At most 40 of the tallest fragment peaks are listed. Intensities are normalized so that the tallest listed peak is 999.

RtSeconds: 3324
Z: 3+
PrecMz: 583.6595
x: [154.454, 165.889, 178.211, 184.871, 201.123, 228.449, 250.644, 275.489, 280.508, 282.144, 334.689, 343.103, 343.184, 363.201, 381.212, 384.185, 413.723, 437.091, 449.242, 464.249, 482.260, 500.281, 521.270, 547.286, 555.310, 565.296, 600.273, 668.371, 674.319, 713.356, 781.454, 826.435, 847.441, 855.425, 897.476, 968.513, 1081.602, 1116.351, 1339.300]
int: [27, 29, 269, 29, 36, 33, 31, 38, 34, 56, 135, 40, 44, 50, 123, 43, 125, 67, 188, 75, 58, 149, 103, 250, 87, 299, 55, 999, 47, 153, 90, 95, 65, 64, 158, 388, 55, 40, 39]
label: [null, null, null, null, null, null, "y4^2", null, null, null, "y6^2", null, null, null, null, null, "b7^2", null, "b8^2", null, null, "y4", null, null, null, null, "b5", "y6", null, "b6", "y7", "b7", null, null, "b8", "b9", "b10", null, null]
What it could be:
* DRVNDILAALPAPERV: fairly high, 90%
Modifications: none | Calculated monoisotopic mass: 1747.9581 Da | Explained intensity: 56% | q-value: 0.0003 | Precursor neutral mass: 1747.957 Da | Order taken from the database: D1-D5, P11-A12, P13-V16

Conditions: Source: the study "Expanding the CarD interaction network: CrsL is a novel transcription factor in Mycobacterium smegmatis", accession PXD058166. The sample was prepared from Mycolicibacterium smegmatis. Sample details: material: cells; genotype: ApeB-FLAG; treatment: anhydrotetracycline induction; dose: 10 ng/mL anhydrotetracycline; time: exponential phase (6 h); medium: Middlebrook 7H9 with 0.2% glycerol and 0.05% Tween 80; extract: anti-FLAG immunoprecipitation eluate. The proteins were cleaved with trypsin. Instrument = Orbitrap Fusion Lumos; fragmentation = HCD.